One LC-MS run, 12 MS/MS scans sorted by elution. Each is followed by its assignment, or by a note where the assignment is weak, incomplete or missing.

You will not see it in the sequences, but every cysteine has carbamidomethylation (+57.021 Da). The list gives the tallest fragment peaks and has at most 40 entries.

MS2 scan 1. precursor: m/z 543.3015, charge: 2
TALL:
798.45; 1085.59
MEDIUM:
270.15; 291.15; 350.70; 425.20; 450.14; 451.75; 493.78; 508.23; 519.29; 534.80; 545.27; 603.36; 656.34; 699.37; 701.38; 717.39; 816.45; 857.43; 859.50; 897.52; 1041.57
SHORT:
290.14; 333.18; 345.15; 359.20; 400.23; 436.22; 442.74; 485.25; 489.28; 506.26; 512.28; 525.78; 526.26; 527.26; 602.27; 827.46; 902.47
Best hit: unknown

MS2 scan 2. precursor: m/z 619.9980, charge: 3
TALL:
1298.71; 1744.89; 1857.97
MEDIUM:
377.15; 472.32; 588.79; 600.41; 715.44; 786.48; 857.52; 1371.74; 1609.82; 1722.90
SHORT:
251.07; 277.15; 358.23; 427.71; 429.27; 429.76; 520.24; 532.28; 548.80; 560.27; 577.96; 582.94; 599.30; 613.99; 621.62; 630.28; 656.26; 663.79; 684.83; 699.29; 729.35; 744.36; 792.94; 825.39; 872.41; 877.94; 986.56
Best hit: IYT[Dehydrated]EAPSQEAADKLALR [moderate] or IYTE[Dehydrated]APSQEAADKLALR [very weak]
The doubt is over which residue is modified.
Matched peaks (best match): 1857.97 -> p; 1744.89 -> y16; 1298.71 -> y12; 786.48 -> y7; 715.44 -> y6; 857.52 -> y8; 472.32 -> y4; 600.41 -> y5; 548.80 -> y10-18^2; 560.27 -> b5; 872.41 -> b8; 532.28 -> a5; 986.56 -> y9; 744.36 -> b7; 277.15 -> b2; 358.23 -> y6^2; 429.27 -> y8^2; 613.99 -> p-18^3; 684.83 -> b13-18^2

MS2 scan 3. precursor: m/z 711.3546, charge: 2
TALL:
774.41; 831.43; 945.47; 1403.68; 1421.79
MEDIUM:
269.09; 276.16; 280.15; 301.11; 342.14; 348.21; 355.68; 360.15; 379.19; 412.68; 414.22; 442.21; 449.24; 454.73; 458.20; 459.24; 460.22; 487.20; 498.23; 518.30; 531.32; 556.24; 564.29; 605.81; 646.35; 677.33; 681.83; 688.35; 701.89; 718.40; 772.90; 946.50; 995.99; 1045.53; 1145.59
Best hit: EFTVNGQDALATR [very strong]
Monoisotopic mass: 1420.6947 Da
Error: -0.0 ppm
Bonds covered: 7 of 12
Matched peaks: 945.47 -> y9; 831.43 -> y8; 774.41 -> y7; 276.16 -> y2; 360.15 -> b3-18; 646.35 -> y6; 1145.59 -> y11; 531.32 -> y5; 564.29 -> y11-18^2; 301.11 -> int. GQD

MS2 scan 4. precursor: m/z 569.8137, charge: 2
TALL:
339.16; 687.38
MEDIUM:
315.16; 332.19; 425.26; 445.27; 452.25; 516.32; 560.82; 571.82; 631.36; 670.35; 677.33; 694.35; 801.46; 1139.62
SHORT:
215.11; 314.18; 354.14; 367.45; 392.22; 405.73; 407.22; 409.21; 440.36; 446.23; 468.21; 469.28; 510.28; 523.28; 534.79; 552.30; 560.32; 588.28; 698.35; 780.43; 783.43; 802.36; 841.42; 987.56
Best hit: [Glu->pyro-Glu]-EINLGNALQGK [moderate]
Matched peaks: 687.38 -> y7; 339.16 -> b3; 694.35 -> b7; 452.25 -> b4; 516.32 -> y5; 670.35 -> y7-17; 677.33 -> b7-17; 315.16 -> y3-17; 332.19 -> y3; 445.27 -> y4; 392.22 -> y8-17^2; 314.18 -> y3-18; 783.43 -> y8-17

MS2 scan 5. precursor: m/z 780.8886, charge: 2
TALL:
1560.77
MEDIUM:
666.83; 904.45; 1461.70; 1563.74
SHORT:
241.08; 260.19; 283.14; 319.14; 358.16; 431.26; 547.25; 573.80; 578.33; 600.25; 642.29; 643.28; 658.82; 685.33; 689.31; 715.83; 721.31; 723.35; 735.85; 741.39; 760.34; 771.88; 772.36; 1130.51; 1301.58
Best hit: VEEGNKYYFGNIK [very strong]
Monoisotopic mass: 1559.7620 Da
Error: +0.4 ppm
Bonds covered: 9 of 12
Matched peaks: 1560.77 -> p; 1461.70 -> y12; 904.45 -> y7; 666.83 -> y11^2; 578.33 -> y5; 741.39 -> y6; 431.26 -> y4; 771.88 -> p-18^2; 1301.58 -> b11; 319.14 -> int. FGN; 642.29 -> b11-18^2; 260.19 -> y2; 1130.51 -> b9; 358.16 -> b3; 573.80 -> y9^2

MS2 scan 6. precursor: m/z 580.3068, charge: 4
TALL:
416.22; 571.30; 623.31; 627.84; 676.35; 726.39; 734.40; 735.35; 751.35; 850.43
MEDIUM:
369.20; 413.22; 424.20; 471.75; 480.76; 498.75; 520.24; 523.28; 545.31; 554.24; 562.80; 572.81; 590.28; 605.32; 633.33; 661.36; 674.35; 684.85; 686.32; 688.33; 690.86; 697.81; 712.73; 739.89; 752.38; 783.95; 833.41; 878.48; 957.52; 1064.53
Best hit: HITVN[Deamidated]GEVVNIPSYHLKPGDK [moderate]
Matched peaks: 571.30 -> y10^2; 627.84 -> y11^2; 676.35 -> y12-17^2; 623.31 -> b6; 734.40 -> y13^2; 416.22 -> y4; 957.52 -> y8; 833.41 -> b8-18; 1064.53 -> b10

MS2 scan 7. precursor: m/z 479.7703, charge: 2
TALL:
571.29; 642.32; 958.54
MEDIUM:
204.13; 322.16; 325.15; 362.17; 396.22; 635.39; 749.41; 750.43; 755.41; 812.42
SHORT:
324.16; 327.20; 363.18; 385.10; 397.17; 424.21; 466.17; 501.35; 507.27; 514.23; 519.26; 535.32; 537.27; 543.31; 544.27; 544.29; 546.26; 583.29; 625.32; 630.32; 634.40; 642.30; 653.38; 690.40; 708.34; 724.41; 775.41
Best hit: QVD[Dehydrated]VFAIGK [weak]
Matched peaks: 642.32 -> b6; 958.54 -> p; 571.29 -> b5; 812.42 -> b8; 755.41 -> b7; 204.13 -> y2; 396.22 -> a4; 325.15 -> b3; 634.40 -> y6; 535.32 -> y5; 424.21 -> b4

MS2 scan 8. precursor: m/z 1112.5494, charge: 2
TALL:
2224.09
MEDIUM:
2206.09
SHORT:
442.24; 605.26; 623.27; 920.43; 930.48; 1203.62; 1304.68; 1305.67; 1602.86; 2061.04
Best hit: EGTFTSPTVTTATPFMIHTGK [strong]
Monoisotopic mass: 2223.0882 Da
Error: -1.8 ppm
Bonds covered: 5 of 20
Matched peaks: 2224.09 -> p; 623.27 -> b6; 442.24 -> y4; 605.26 -> b6-18; 930.48 -> y8; 1203.62 -> y11; 920.43 -> b9

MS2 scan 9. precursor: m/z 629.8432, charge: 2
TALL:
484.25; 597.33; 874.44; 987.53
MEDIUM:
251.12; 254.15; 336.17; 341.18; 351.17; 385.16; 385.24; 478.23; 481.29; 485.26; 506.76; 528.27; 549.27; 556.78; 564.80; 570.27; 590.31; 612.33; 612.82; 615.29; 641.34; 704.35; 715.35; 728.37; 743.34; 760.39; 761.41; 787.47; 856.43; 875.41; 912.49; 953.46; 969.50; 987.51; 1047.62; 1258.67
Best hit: ASIINYIHSQL [very strong]
Monoisotopic mass: 1257.6717 Da
Error: +0.1 ppm
Bonds covered: 6 of 10
Matched peaks: 874.44 -> y7; 484.25 -> y4; 987.53 -> y8; 597.33 -> y5; 760.39 -> y6; 254.15 -> b3-18; 856.43 -> y7-18; 385.24 -> b4; 1258.67 -> p; 969.50 -> y8-18; 485.26 -> y8-18^2; 912.49 -> b8

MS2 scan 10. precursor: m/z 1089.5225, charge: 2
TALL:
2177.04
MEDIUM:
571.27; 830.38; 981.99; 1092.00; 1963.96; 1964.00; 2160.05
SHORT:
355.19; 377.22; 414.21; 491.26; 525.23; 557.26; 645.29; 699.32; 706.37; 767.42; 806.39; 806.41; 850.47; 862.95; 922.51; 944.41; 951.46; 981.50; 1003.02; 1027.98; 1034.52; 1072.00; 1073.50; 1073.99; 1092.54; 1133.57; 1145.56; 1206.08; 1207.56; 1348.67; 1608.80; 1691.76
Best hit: Q[Deamidated]SPTGVQMNSIDLTDVNVMK [moderate]
Matched peaks: 571.27 -> b6; 830.38 -> b8; 1034.52 -> y9; 1348.67 -> y12; 981.50 -> y18^2; 699.32 -> b7; 491.26 -> y4; 944.41 -> b9; 377.22 -> y3; 806.41 -> y7

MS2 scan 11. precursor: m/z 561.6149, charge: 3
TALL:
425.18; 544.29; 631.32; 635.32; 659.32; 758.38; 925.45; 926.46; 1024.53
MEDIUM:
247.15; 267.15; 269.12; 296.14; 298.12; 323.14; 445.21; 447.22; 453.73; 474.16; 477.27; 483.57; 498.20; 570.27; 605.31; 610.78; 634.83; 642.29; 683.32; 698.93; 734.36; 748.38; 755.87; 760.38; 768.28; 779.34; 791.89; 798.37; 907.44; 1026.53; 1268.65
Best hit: TAQNPFVFFSPYHK [strong]
Monoisotopic mass: 1681.8253 Da
Error: -1.4 ppm
Bonds covered: 5 of 13
Matched peaks: 544.29 -> y4; 631.32 -> y5; 1024.53 -> y8; 659.32 -> b6; 758.38 -> b7; 642.29 -> b6-17; 634.83 -> y10^2; 760.38 -> y6-18; 247.15 -> int. FV; 1268.65 -> y10; 907.44 -> y7-18

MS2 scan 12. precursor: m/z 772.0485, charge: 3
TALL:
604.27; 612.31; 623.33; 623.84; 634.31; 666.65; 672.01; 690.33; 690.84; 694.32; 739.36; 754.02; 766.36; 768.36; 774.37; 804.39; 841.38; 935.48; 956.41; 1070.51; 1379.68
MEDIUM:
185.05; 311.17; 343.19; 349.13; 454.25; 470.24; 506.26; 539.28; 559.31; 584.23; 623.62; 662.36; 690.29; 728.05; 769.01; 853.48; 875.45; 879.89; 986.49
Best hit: TLQYTQSLPNVLDNDFNFGK [strong]
Monoisotopic mass: 2313.1277 Da
Error: -1.8 ppm
Bonds covered: 5 of 19
Matched peaks: 690.84 -> y12^2 M+1; 956.41 -> y8; 690.33 -> y12^2; 935.48 -> b8; 612.31 -> y5; 841.38 -> y7; 804.39 -> b7-18; 506.26 -> b4; 539.28 -> int. PNVLD

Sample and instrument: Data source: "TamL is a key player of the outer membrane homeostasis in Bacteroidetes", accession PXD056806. This sample is of Flavobacterium johnsoniae origin. The sample: medium: CYE medium. The peptides come from proteins digested with trypsin. Instrument = timsTOF Pro.